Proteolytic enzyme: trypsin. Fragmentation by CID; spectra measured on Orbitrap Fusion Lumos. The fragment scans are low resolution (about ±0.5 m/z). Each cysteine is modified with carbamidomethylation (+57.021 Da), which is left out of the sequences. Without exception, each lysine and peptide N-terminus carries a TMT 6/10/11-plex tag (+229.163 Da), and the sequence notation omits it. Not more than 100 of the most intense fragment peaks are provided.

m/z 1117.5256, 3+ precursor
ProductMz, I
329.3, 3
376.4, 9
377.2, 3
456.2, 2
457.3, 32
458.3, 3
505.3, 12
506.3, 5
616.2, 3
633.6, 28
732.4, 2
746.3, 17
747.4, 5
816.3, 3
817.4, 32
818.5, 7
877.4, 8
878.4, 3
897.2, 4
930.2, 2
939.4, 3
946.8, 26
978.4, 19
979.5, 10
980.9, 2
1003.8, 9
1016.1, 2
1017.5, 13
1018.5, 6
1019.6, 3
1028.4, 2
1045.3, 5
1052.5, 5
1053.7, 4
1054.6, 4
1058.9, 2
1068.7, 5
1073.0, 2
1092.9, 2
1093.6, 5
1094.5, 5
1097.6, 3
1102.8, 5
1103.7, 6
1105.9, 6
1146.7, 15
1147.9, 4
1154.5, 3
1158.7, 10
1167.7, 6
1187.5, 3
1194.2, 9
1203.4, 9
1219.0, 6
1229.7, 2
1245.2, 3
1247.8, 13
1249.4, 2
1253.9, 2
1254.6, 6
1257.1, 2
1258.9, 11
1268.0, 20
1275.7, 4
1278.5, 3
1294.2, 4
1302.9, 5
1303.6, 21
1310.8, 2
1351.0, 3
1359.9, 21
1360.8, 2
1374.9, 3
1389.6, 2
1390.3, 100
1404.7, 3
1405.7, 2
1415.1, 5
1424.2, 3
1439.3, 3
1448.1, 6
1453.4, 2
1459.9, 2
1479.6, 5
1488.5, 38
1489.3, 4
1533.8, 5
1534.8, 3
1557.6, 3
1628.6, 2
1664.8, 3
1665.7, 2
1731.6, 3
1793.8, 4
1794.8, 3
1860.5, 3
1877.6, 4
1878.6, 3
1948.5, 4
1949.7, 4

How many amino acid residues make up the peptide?
Length: 25 residues.

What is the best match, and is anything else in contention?
VQPPPETPAEEEMET[Phospho]ETEAEALQEK (strong) or VQPPPETPAEEEMETET[Phospho]EAEALQEK (very weak)
Localization is not certain.

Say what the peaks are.
329.3 b1; 376.4 y1; 377.2 y1+i; 457.3 b2; 458.3 b2+i; 505.3 y2; 506.3 y2+i; 633.6 y3 or b4-H2O; 746.3 y4; 747.4 y4+i; 817.4 y5; 818.5 y5+i; 946.8 y6; 978.4 b7; 979.5 b7+i; 1003.8 b16-H3PO4²⁺; 1017.5 y7; 1018.5 y7+i; 1052.5 b16²⁺; 1146.7 y8 or b9; 1158.7 b18-H2O²⁺; 1167.7 b18²⁺; 1194.2 b19-H2O²⁺; 1203.4 b19²⁺; 1229.7 y9-H2O; 1247.8 y9; 1268.0 b20²⁺; 1275.7 b10; 1310.8 b22-H3PO4²⁺; 1359.9 b22²⁺; 1374.9 b23-H3PO4²⁺; 1390.3 y22-H2O²⁺; 1404.7 b11; 1405.7 b11+i; 1459.9 y11-H3PO4; 1488.5 b24²⁺; 1533.8 b12; 1534.8 b12+i; 1557.6 y11; 1664.8 b13; 1665.7 b13+i; 1793.8 b14; 1794.8 b14+i

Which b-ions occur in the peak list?
b1, b2, b7, b10, b11, b12, b13, b14, b16, b18, b19, b20, b22 and b24.

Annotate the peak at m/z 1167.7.
What appears at m/z 1167.7 is b18²⁺, namely the first 18 residues (VQPPPETPAEEEMETETE), charge 2+.

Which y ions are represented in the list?
y1, y2, y4, y5, y6, y7, y9 and y11.